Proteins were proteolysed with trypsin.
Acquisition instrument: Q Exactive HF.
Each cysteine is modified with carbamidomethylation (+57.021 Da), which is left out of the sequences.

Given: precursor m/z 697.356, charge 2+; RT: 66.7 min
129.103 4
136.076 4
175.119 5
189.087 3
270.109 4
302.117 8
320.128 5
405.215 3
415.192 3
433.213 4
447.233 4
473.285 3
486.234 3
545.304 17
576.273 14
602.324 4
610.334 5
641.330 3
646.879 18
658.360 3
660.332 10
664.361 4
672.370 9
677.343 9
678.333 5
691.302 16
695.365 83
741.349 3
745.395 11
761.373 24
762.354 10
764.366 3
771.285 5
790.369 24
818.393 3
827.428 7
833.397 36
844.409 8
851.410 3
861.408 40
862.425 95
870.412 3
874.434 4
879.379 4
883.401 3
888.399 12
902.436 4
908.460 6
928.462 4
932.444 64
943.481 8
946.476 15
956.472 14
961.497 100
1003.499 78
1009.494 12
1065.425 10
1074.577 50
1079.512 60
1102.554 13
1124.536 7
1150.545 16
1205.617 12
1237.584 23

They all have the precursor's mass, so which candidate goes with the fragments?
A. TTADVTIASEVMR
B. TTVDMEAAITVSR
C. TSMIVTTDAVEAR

Answer: C
Count the b and y ions that match: 1 for A, 2 for B and 11 for C.

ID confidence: very high, 99%
Peak annotations: {"175.119": "y(1)", "189.087": "b(2)", "302.117": "b(3)-18", "320.128": "b(3)", "405.215": "a(4)", "433.213": "b(4)", "545.304": "y(5)", "660.332": "y(6)", "761.373": "y(7)", "844.409": "y(8)-18", "862.425": "y(8)", "902.436": "b(9)-18", "943.481": "y(9)-18", "961.497": "y(9)", "1074.577": "y(10)", "1205.617": "y(11)"}